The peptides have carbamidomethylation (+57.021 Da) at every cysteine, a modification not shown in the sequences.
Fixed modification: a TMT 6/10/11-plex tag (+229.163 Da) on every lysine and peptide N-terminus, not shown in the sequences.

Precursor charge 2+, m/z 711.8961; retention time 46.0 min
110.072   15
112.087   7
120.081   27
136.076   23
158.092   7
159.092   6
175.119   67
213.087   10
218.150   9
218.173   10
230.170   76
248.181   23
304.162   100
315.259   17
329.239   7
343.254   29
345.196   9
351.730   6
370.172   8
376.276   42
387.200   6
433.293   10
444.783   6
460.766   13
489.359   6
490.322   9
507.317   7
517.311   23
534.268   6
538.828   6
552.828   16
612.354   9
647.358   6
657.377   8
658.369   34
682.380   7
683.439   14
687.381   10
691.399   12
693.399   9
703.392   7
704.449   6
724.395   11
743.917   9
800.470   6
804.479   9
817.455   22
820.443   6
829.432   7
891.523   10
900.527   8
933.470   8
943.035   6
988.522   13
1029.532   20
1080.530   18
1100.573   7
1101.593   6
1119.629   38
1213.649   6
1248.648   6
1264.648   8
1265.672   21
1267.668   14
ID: IFSNLSLDER 0.99
Modifications: only the fixed ones
Molecular formula: C60[13C]4H104N15[15N]O20
Protein match: F-box and leucine-rich repeat protein 17 (Fbxl17, A0ABK0KYW3)
Residues: 327-336
Residues the ladder does not order: S3-N4, L7-D8
Peaks accounted for: 112.09 -> Imm-R-NH3, 120.08 -> Imm-F, 158.09 -> y1-NH3, 175.12 -> y1, 230.17 -> tag ion, 304.16 -> y2, 315.26 -> a1, 343.25 -> b1, 490.32 -> b2, 691.40 -> b4, 703.39 -> prec-NH3(2+), 804.48 -> b5, 891.52 -> b6, 933.47 -> y8, 1080.53 -> y9, 1101.59 -> b8-H2O, 1119.63 -> b8, 1248.65 -> b9

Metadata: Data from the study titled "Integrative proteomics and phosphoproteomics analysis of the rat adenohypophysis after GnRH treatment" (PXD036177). Taxon: Rattus norvegicus. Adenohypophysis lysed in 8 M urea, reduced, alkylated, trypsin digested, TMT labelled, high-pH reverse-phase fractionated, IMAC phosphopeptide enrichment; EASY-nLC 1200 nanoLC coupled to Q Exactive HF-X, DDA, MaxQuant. Recorded for this sample: material: adenohypophysis; multiplexed conditions: negative control and GnRH (gonadorelin) treated. Digestion: trypsin. Fragmentation type: HCD.